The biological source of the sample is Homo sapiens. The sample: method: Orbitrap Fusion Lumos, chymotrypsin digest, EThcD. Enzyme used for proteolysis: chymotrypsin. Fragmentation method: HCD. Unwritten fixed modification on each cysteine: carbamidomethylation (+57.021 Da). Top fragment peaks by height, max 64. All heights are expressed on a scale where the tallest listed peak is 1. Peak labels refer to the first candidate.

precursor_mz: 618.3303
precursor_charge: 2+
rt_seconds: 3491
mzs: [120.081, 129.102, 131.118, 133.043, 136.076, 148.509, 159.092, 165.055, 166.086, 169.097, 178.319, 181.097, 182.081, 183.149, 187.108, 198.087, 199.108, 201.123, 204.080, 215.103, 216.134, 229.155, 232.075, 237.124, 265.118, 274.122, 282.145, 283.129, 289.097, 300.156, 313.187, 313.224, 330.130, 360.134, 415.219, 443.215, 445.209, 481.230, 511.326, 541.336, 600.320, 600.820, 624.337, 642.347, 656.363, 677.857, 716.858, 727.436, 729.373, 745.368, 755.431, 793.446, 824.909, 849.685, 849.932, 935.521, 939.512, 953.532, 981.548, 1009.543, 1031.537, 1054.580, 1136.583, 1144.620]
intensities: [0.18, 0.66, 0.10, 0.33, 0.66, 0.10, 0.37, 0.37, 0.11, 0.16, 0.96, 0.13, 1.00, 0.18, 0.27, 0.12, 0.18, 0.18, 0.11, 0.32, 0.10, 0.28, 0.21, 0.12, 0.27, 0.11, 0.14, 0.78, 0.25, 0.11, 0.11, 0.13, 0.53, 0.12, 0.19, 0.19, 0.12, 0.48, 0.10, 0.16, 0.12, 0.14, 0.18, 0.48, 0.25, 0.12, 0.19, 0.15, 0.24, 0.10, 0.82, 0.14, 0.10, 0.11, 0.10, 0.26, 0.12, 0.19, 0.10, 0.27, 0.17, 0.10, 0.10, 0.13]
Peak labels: 182.081 = y1 +Y; 283.129 = y2 +T; 481.230 = y4 +PT; 793.446 = y7 +KAL; 1136.583 = y10 +DDI; 215.103 = b2 +VD; 330.130 = b3 +D; 443.215 = b4 +I; 642.347 = b6 +KA; 755.431 = b7 +L; 953.532 = b9 +PT; 1054.580 = b10 +T; 265.118 = y2-H2O; 624.337 = b6-H2O; 935.521 = b9-H2O; 187.108 = a2; 415.219 = a4; 727.436 = a7; 181.097 = int. PT-H2O; 199.108 = int. PT; 282.145 = int. PTT-H2O; 300.156 = int. PTT; 313.224 = int. IKA; 136.076 = imm(Y)
Best match: VDDIKALPTTY
How sure: 99%
Runners-up: n/a
Modified residues: none
Elemental formula: C56H90N12O19
Precursor mass error: +1.2 ppm
Matched intensity: 50%
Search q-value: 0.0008
Taxon: Homo sapiens
Precursor neutral mass: 1234.646 Da
Order taken from the database: K5-A6, P8-T9